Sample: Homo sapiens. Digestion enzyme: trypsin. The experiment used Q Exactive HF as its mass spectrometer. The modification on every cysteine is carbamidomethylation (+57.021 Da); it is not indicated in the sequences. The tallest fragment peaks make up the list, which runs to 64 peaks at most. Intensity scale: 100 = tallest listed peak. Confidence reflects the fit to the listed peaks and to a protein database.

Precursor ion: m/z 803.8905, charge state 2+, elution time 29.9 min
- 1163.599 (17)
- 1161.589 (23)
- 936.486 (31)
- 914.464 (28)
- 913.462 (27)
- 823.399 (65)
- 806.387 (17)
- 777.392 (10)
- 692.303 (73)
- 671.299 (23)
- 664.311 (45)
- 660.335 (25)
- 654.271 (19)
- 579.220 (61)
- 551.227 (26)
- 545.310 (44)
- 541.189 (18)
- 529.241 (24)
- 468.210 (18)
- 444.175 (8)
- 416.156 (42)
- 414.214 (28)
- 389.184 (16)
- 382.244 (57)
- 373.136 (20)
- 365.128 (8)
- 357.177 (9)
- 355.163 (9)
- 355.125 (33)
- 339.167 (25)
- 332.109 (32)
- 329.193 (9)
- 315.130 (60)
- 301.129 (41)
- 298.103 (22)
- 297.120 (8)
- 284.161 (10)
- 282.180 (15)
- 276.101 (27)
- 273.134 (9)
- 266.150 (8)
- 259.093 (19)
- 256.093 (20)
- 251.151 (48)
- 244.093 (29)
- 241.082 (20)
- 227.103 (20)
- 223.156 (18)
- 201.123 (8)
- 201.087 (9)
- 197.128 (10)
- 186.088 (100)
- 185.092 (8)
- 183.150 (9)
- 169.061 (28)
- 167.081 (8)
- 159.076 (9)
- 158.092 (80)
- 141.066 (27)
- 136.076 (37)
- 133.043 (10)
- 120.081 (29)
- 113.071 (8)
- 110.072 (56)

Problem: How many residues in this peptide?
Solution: Residue count: 13.

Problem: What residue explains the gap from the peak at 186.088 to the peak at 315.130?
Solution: Here the gap is 129.042, a match for glutamate (E) with its residue mass of 129.043.

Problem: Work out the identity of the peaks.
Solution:
- y3, 382.244
- y4, 545.310
- y5, 660.335
- y6, 823.399
- y7, 936.486
- y9, 1163.599
- b2, 186.088
- b3, 315.130
- b4, 444.175
- b6, 671.299
- b2-NH3, 169.061
- b3-H2O, 297.120
- b3-NH3, 298.103
- b5-NH3, 541.189
- b6-NH3, 654.271
- a2, 158.092
- int. AE, 201.087
- int. HL-CO, 223.156
- int. EE-H2O, 241.082
- int. EN, 244.093
- int. HL, 251.151
- int. EE, 259.093
- int. YH-CO, 273.134
- int. YH, 301.129
- int. ENL-H2O, 339.167
- int. EEN-H2O, 355.125
- int. ENL, 357.177
- int. EEN, 373.136
- int. YHL, 414.214
- int. DYH, 416.156
- int. DYHL, 529.241
- int. YDYH, 579.220
- immonium H, 110.072
- immonium Y, 136.076

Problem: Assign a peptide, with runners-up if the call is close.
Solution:
#1 NAEENLIYDYHLI, probability 99%